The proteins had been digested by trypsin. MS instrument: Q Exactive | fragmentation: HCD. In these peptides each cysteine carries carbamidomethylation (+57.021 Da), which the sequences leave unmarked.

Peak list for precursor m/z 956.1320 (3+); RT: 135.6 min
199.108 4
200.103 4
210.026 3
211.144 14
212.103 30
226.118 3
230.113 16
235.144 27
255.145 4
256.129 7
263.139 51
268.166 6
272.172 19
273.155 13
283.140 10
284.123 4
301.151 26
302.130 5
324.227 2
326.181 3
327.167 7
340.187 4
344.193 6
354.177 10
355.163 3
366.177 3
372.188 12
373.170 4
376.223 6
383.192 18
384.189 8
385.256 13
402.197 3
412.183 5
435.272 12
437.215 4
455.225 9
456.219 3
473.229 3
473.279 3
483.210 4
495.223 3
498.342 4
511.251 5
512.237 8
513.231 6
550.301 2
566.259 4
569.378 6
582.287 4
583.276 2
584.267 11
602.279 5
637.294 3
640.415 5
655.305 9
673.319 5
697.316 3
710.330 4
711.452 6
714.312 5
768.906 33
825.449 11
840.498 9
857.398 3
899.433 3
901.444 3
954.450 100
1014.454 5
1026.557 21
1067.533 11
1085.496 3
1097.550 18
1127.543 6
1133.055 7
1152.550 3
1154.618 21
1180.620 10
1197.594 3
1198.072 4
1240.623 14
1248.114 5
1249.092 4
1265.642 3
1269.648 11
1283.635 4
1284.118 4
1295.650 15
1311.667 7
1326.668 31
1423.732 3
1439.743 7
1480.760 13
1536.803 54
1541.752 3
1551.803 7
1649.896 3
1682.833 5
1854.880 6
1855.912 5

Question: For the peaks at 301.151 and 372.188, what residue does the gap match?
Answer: The distance between the peaks is 71.037, which fits the residue mass of alanine (A), 71.037.

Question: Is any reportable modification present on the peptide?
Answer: Modifications to report: none.

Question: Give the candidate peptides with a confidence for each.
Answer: {"ATGAATEAPLEGDMAGKDLIPFCDFLR": "99%"}

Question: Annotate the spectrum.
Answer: y7 (954.450), b3-H2O (212.103), b4 (301.151), y19²⁺ (1097.550), b3 (230.113), y10 (1295.650), a4 (273.155), y12 (1480.760), y3 (435.272), b5 (372.188), b7-H2O (584.267), y8 (1067.533), b4-H2O (283.140), b5-H2O (354.177), y9 (1180.620), b6-H2O (455.225), b8-H2O (655.305), PLEGD internal (512.237), y20²⁺ (1133.055), y13 (1551.803), a5 (344.193), y16 (1854.880), b8 (673.319), b7 (602.279), y22²⁺ (1248.114), y14 (1682.833), y23²⁺ (1283.635), PLE internal (340.187), GAA internal (200.103), y5 (710.330), AATE internal (373.170), y21²⁺ (1197.594), y11 (1423.732), y15²⁺ (899.433), y6 (857.398), b6 (473.229), LIP internal (324.227), y4 (550.301)
Probable second peptide in the scan: YVLPLGDGAADEAAALLPR [z=2] - b2 (263.139), y2 (272.172), b3 (376.223), y3 (385.256), b4 (473.279), y4 (498.342), y5 (569.378), y6 (640.415), y7 (711.452), y8 (840.498), y10 (1026.557), y12 (1154.618), y13 (1269.648), y14 (1326.668), y15 (1439.743), y16 (1536.803), y17 (1649.896)